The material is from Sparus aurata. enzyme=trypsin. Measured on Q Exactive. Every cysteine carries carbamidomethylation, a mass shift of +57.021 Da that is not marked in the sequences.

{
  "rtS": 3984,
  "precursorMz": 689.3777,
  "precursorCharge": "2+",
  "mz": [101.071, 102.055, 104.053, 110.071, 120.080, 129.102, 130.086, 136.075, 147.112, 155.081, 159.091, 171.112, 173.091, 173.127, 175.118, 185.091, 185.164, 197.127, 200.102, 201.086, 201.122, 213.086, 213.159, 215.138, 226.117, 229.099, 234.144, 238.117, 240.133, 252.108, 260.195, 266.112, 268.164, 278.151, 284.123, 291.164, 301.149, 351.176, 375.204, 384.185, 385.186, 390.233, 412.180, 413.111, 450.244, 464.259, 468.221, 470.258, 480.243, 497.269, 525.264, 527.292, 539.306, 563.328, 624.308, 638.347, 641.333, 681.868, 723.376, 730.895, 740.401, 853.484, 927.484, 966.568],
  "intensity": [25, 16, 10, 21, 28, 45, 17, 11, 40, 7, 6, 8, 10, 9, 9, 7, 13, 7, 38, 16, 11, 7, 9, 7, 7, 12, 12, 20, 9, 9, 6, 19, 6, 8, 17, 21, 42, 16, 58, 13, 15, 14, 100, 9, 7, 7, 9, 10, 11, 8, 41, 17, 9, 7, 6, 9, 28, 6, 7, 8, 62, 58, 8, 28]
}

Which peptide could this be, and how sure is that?
(-17.03)-QTAQLIVNHVGSK
Posterior probability: 0.99
Other contenders: n/a

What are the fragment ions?
101.07 immonium Q; 110.07 immonium H; 129.10 y1-H2O+; 130.09 y1-NH3+; 147.11 y1+; 155.08 internal TA-H2O; 173.09 internal TA; 185.09 a2+; 185.16 internal IV-CO; 200.10 internal AQ; 213.09 b2+; 213.16 internal IV; 234.14 y2+; 252.11 internal NH; 266.11 b3-H2O+; 284.12 b3+; 291.16 y3+; 301.15 internal TAQ; 351.18 internal VNH; 384.19 a4+; 390.23 y4+; 412.18 b4+; 450.24 internal VNHV; 464.26 internal IVNH; 497.27 a5+; 525.26 b5+; 527.29 y5+; 539.31 y10-NH3++; 624.31 y6-NH3+; 638.35 b6+; 641.33 y6+; 723.38 y7-NH3+; 740.40 y7+; 853.48 y8+; 966.57 y9+

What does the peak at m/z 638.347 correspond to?
The peak at m/z 638.347 is the ion b6+, which here means the first 6 residues (QTAQLI), charge 1+.

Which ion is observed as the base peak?
Ion: b4+. m/z: 412.180. Corresponds to the first 4 residues (QTAQ), charge 1+.